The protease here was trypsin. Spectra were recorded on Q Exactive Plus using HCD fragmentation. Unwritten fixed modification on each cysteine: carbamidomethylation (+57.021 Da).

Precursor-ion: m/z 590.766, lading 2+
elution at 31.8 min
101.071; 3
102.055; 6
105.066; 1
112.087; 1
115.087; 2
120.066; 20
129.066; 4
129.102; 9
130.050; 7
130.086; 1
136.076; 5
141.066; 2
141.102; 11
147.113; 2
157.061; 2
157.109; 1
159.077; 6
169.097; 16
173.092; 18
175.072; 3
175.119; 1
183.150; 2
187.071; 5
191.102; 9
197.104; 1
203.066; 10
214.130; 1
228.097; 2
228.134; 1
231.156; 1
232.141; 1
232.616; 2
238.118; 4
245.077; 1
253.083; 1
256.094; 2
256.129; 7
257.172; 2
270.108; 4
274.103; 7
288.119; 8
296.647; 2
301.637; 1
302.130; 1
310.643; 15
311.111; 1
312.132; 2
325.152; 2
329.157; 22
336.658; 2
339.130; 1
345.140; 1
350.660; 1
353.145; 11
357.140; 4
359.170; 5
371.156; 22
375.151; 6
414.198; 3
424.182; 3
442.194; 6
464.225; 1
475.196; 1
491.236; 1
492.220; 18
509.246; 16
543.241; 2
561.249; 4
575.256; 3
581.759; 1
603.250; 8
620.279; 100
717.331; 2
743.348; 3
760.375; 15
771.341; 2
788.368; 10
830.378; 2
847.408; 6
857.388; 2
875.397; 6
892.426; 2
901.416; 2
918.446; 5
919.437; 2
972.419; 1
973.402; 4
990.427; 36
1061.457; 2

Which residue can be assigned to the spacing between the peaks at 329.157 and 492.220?
With a residue mass of 163.063, tyrosine (Y) matches the gap of 163.063.

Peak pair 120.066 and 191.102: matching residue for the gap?
Taking the difference yields 71.036, in agreement with alanine (A), residue mass 71.037.

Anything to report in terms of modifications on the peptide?
No reportable modification.

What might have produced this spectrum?
1. RGDYQPASDAT, almost certain, 99%

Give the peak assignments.
- 120.066: y1
- 191.102: y2
- 561.249: y6
- 214.130: b2
- 329.157: b3
- 492.220: b4
- 620.279: b5
- 310.643: b5++
- 717.331: b6
- 359.170: b6++
- 788.368: b7
- 875.397: b8
- 990.427: b9
- 1061.457: b10
- 102.055: y1-H2O
- 173.092: y2-H2O
- 288.119: y3-H2O
- 375.151: y4-H2O
- 543.241: y6-H2O
- 197.104: b2-NH3
- 312.132: b3-NH3
- 475.196: b4-NH3
- 603.250: b5-NH3
- 301.637: b5-H2O++
- 302.130: b5-NH3++
- 350.660: b6-NH3++
- 771.341: b7-NH3
- 857.388: b8-H2O
- 972.419: b9-H2O
- 973.402: b9-NH3
- 464.225: a4
- 760.375: a7
- 847.408: a8
- 581.759: precursor-H2O++
- 141.066: AS-H2O internal
- 141.102: PA-CO internal
- 159.077: AS internal
- 169.097: PA internal
- 175.072: SD-CO internal
- 187.071: DA internal
- 203.066: SD internal
- 238.118: PAS-H2O internal
- 256.094: ASD-H2O internal
- 256.129: PAS internal
- 274.103: ASD internal
- 345.140: ASDA internal
- 371.156: PASD internal
- 442.194: PASDA internal
- 101.071: immonium Q
- 112.087: immonium R-NH3
- 136.076: immonium Y

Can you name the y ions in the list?
y1, y2 and y6.

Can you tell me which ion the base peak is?
The ion at m/z 620.279 is b5, corresponding to the first 5 residues (RGDYQ), charge 1+.

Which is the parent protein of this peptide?
Receptor-like protein kinase FERONIA (FER, Q9SCZ4), residues 476 to 486 (shared; other genes: 4).